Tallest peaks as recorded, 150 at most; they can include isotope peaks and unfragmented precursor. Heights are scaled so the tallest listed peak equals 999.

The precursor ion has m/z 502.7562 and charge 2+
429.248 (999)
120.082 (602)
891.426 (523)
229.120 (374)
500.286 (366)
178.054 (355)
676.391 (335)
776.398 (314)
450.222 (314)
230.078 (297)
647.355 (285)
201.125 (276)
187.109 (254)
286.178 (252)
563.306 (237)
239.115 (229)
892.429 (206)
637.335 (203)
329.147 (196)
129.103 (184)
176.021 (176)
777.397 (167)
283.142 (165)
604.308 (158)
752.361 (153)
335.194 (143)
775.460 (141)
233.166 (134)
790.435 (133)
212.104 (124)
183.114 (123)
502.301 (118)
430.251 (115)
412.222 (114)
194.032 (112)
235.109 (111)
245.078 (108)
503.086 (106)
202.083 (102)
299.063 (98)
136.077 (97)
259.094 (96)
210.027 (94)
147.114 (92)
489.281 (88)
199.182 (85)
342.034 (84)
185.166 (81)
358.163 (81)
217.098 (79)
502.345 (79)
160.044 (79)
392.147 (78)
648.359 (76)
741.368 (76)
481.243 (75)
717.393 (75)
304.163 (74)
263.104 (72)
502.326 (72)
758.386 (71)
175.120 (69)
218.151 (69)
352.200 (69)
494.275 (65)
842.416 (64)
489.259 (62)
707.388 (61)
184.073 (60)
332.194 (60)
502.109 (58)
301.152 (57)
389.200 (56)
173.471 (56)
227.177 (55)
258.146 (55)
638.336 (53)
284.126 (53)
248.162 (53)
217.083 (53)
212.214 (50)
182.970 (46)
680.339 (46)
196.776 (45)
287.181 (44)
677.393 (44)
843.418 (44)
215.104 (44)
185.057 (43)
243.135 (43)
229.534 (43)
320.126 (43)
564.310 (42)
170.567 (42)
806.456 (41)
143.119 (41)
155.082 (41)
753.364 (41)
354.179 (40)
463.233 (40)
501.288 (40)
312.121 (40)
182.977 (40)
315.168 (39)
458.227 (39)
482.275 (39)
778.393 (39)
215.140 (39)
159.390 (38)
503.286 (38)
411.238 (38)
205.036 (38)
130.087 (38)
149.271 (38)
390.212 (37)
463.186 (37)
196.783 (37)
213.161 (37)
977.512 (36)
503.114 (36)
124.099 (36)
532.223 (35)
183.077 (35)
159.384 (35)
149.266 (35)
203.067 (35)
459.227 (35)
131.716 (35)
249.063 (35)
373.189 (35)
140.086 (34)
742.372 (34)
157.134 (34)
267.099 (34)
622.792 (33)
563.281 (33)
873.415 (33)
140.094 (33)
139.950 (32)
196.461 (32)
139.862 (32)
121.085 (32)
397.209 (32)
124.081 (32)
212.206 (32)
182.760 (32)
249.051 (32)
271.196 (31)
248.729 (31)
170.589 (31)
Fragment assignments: y1 at 147.114, y2 at 218.151, y3 at 332.194, y4 at 429.248, y5 at 500.286, y6 at 647.355, y7 at 776.398, y8 at 891.426, b2 at 229.120, b3 at 358.163, y1-H2O at 129.103, y1-NH3 at 130.087, y3-NH3 at 315.168, y4-H2O at 411.238, y4-NH3 at 412.222, y7-H2O at 758.386, y8-H2O at 873.415, a2 at 201.125, int. APN at 283.142, int. APNA at 354.179, int. DEF at 392.147, int. DEFA at 463.186, imm F at 120.082, imm F isotope at 121.085, y4 isotope at 430.251, y5 isotope at 501.288, y6 isotope at 648.359, y7 isotope at 777.397, y7 2nd isotope at 778.393, y8 isotope at 892.429
Interpretation: IDEFAPNAK
Assignment confidence: 99%
Modifications: none
Precursor error: +0.4 ppm
Explained intensity: 37%
Bonds covered: 8 of 8
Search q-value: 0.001
Protein: Acetolactate synthase (ilvB, Q1PZC9)
Location: 295-303
Species: Kuenenia stuttgartiensis
Observed mass: 1003.498 Da

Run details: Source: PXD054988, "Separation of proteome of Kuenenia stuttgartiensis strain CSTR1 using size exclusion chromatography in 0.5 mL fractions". Species of origin: Candidatus Kuenenia stuttgartensis. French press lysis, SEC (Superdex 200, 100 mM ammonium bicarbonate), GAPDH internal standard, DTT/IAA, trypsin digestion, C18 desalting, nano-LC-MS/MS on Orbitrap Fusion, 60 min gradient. Sample conditions: run type: fraction series; strain: CSTR1; material: cell extract; extract: size exclusion fraction F17 (0.5 mL); fraction: F17. The proteins underwent trypsin digestion. Instrument: Orbitrap Fusion, HCD.